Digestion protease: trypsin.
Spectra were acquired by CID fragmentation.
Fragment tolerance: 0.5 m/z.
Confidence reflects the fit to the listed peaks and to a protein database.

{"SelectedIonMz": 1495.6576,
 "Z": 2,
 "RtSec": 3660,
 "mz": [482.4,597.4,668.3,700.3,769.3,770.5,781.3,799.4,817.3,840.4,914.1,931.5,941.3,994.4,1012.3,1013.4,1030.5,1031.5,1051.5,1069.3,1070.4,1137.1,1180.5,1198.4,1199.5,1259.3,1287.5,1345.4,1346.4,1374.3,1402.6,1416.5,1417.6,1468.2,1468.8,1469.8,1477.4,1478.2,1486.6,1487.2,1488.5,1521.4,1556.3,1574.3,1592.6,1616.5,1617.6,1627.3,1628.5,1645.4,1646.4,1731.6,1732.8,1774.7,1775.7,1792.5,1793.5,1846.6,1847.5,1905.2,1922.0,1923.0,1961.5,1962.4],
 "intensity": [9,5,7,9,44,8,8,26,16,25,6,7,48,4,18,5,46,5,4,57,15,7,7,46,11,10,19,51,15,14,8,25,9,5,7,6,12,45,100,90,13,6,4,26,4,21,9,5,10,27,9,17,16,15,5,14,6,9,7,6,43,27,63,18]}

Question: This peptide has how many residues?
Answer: A total of 29 residues.

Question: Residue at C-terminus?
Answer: It is lysine (K).

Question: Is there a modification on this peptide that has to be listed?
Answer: No, none to report.

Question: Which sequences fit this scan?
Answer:
1. VSTETEAVNVNDDEAAFEGATATADDGYK [99%]

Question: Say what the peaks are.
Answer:
668.3,y6
769.3,y7
840.4,y8
941.3,y9
1069.3,y11
1198.4,y12
1345.4,y13
1416.5,y14
1616.5,y16
1731.6,y17
1846.6,y18
1137.1,y22^2
1287.5,y25^2
1402.6,y27^2
817.3,b8
931.5,b9
1030.5,b10
1259.3,b12
1374.3,b13
1574.3,b15
1645.4,b16
1792.5,b17
994.4,y10-H2O
1051.5,y11-H2O
1180.5,y12-H2O
700.3,b7-H2O
799.4,b8-H2O
914.1,b9-NH3
1628.5,b16-NH3
1774.7,b17-H2O
1012.3,y10 or b10-H2O
1486.6,precursor-H2O^2
770.5,y7 isotope
1031.5,b10 isotope
1070.4,y11 isotope
1199.5,y12 isotope
1417.6,y14 isotope
1617.6,y16 isotope
1646.4,b16 isotope
1732.8,y17 isotope
1793.5,b17 isotope
1847.5,y18 isotope

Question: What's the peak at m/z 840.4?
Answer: The m/z 840.4 peak is y8, meaning the last 8 residues (ATADDGYK), charge 1+.

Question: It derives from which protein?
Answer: Listeria/Bacterioides repeat-containing protein (SAMN02745229_03511, A0A1M6DFM6, Butyrivibrio fibrisolvens), residues 262 to 290.

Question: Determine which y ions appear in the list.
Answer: y6, y7, y8, y9, y11, y12, y13, y14, y16, y17, y18, y22, y25 and y27.

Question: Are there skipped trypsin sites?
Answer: Zero missed sites.